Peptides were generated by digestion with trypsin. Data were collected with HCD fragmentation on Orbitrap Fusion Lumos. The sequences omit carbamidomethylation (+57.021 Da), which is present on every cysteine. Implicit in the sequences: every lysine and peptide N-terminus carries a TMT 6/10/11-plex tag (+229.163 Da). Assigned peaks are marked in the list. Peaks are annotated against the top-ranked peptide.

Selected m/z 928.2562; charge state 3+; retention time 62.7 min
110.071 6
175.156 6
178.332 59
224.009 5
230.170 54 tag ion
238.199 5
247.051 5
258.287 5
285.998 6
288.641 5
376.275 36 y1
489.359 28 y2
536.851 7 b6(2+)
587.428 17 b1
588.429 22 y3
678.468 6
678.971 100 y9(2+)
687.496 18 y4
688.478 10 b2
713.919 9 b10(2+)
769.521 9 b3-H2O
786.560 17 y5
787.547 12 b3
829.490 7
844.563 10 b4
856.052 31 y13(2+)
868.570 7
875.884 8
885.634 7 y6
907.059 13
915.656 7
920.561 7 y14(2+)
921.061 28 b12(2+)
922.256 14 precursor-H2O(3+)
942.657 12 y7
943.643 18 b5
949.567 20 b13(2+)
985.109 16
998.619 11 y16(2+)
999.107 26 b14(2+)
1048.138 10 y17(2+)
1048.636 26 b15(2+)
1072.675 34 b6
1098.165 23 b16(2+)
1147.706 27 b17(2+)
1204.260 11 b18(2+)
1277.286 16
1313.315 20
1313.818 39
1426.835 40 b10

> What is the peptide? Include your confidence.
KTVGVEPAADGKGVVVVIK
Estimated confidence: 99%

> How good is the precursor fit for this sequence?
With a calculated m/z of 928.2574, the error comes to -1.3 ppm.

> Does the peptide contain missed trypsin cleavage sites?
2 (after K1 and K12).

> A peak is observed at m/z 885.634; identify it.
The peak at m/z 885.634 is y6: the last 6 residues (VVVVIK), charge 1+.

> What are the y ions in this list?
y1, y2, y3, y4, y5, y6, y7, y9, y13, y14, y16 and y17.